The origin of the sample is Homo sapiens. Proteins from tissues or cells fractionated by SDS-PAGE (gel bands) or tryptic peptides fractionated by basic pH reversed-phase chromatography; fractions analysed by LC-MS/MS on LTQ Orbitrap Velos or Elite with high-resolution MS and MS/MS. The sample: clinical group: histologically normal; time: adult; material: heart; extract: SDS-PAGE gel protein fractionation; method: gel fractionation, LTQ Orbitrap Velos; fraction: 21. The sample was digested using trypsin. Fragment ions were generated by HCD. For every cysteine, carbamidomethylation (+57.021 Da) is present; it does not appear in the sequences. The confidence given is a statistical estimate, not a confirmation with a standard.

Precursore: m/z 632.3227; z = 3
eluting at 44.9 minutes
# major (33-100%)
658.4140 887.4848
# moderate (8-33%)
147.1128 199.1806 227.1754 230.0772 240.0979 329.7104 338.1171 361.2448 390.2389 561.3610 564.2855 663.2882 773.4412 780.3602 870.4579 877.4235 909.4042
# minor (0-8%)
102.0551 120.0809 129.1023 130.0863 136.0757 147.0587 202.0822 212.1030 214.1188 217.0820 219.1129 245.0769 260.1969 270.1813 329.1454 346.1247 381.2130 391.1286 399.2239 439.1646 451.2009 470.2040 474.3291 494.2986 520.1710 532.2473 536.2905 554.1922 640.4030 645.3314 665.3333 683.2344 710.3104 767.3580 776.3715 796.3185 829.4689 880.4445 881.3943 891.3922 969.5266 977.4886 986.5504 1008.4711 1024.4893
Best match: (carb)-ILYMTDEVNDPSLTIK - confident
Modifications: carbamylation on the N-terminus
Molecular formula: C83H135N19O29S
Precursor mass error: +3.6 ppm
Intensity explained: 67%
Protein match: Cytochrome c oxidase subunit 2 (MT-CO2, P00403)
Residues: 83-98
Organism: Homo sapiens
Residues the ladder does not order: I1-L2, Y3-M4
Matched peaks:
  147.1128 y1
  260.1969 y2
  361.2448 y3
  474.3291 y4
  561.3610 y5
  658.4140 y6
  329.7104 y6²⁺
  773.4412 y7
  887.4848 y8
  986.5504 y9
  270.1813 b2
  564.2855 b4
  665.3333 b5
  780.3602 b6
  909.4042 b7
  1008.4711 b8
  130.0863 y1-NH3
  640.4030 y6-H2O
  870.4579 y8-NH3
  969.5266 y9-NH3
  891.3922 b7-H2O
  129.1023 a1
  536.2905 a4
  202.0822 ND-CO internal
  214.1188 VN internal
  217.0820 TD internal
  230.0772 ND internal
  245.0769 DE internal
  329.1454 VND internal
  346.1247 TDE internal
  399.2239 PSLT internal
  102.0551 imm E
  136.0757 imm Y